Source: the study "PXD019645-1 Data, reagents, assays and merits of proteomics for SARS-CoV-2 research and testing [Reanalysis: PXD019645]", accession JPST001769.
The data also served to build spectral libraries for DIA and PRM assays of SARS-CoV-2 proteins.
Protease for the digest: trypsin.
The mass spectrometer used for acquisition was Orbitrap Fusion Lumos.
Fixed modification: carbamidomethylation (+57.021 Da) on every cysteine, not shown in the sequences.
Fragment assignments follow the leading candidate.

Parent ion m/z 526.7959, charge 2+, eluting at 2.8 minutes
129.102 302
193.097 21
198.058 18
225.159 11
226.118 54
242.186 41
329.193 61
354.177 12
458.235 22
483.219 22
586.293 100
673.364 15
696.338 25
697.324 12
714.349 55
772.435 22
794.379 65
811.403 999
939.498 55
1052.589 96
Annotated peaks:
* 225.16 = b2-NH3
* 226.12 = int. PQ
* 242.19 = b2
* 329.19 = y3
* 354.18 = int. PQQ
* 458.24 = y4
* 483.22 = int. PQQE
* 586.29 = y5
* 696.34 = y6-H2O
* 697.32 = y6-NH3
* 714.35 = y6
* 794.38 = y7-NH3
* 811.40 = y7
* 939.50 = y8
* 1052.59 = precursor
Peptide call: LKPQQEPGR - 99%
Mods: none | Monoisotopic mass: 1051.5774 Da | Precursor error: -0.2 ppm | Share of listed intensity explained: 81% | Neutral mass: 1051.577 Da